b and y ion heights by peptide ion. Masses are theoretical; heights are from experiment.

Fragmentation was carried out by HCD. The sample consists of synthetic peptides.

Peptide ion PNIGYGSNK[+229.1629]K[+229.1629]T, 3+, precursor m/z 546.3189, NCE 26
212.103 30 b2
325.187 9 b3
382.208 3 b4
417.794 1 y3++
474.816 3 y4++
477.323 2 y2
518.332 5 y5++
545.272 3 b5
546.843 43 y6++
628.374 22 y7++
656.885 100 y8++
713.427 57 y9++
770.448 32 y10++

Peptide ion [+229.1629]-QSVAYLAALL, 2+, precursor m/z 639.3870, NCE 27
245.186 56 y2
316.223 6 y3
615.366 28 b4
778.430 78 b5
891.514 33 b6
962.551 33 b7
1033.588 100 b8

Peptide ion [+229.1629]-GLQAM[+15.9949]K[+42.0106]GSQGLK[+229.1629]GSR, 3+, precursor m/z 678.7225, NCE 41
175.119 60 y1
262.151 9 y2
287.192 68 b1
319.172 30 y3
338.719 6 y4++
395.261 9 y5++
400.276 86 b2
423.772 20 y6++
487.801 26 y7++
528.334 100 b3
531.317 16 y8++
559.828 28 y9++
599.371 90 b4
644.880 33 y10++
676.430 11 y4
746.407 11 b5
789.514 4 y5
846.536 19 y6
974.594 7 y7
1061.626 10 y8
1118.648 30 y9
1288.753 13 y10